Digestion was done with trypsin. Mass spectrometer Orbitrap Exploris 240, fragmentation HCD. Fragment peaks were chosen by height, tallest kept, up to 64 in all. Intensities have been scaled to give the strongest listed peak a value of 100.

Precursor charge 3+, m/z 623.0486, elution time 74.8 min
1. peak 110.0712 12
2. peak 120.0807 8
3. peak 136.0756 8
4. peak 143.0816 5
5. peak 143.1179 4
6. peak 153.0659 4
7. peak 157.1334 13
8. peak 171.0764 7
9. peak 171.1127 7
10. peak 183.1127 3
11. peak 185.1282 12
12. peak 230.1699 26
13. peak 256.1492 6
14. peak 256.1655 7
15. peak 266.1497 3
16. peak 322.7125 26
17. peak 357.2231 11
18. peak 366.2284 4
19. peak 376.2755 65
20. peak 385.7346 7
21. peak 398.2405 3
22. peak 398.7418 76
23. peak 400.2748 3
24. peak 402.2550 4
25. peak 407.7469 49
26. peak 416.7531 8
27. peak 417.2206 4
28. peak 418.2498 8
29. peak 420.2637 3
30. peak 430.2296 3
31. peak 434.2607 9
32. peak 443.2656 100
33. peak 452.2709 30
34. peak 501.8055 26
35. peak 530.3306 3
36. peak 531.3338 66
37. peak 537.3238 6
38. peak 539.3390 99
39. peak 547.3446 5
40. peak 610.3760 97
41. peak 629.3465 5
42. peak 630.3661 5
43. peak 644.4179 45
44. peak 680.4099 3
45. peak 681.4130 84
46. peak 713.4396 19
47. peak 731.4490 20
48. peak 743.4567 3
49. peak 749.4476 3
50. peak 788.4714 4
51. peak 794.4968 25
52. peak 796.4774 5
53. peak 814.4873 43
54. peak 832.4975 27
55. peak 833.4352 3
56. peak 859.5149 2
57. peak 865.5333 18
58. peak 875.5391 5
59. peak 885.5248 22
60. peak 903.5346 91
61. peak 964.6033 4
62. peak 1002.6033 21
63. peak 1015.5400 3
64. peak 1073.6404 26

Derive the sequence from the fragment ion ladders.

The precursor ion at m/z 623.0486 carries charge 3+, so its neutral mass is 1866.124 Da.

Take water plus a proton (19.018) as the start and read the y series from the C-terminus:
y1 376.2755: +357.2577 = K(+229.16)
y2 539.3390: +163.0635 = Y
y3 610.3760: +71.0370 = A
y4 681.4130: +71.0370 = A
y5 794.4968: +113.0838 = L/I
y6 865.5333: +71.0365 = A
y7 964.6033: +99.0700 = V
Beyond the last y ion, up to the whole peptide (MH+): 902.53 = an open gap

b series from the N-terminal end, starting value H+ (1.007):
b2 418.2498: +417.2425 = possibly G + M, or S + T, after taking off the terminal +229.16 (order not shown)
b3 531.3338: +113.0840 = L/I
b4 644.4179: +113.0841 = L/I
b5 731.4490: +87.0311 = S
b6 832.4975: +101.0485 = T
b7 903.5346: +71.0371 = A
b8 1002.6033: +99.0687 = V
b9 1073.6404: +71.0371 = A

What the steps support is (417.2425 Da)LLSTAVALAAYK(+229.16); they leave the rest open. L stands for leucine or isoleucine, which have the same mass.

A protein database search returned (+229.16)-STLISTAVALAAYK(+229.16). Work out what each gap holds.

417.2425 = (+229.16)-ST (calculated 417.243)
Peptide mass: 1866.123 Da (calculated).

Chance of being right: 99%
Labelled peaks: 136.0756 (immonium Y), 143.0816 (AA internal), 143.1179 (AV-CO internal), 157.1334 (AL-CO internal), 171.1127 (AV internal), 185.1282 (AL internal), 230.1699 (intact tag), 256.1655 (ALA internal), 376.2755 (y1), 418.2498 (b2), 531.3338 (b3), 539.3390 (y2), 610.3760 (y3), 644.4179 (b4), 681.4130 (y4), 713.4396 (b5-H2O), 731.4490 (b5), 794.4968 (y5), 814.4873 (b6-H2O), 832.4975 (b6), 865.5333 (y6), 875.5391 (a7), 885.5248 (b7-H2O), 903.5346 (b7), 964.6033 (y7), 1002.6033 (b8), 1073.6404 (b9)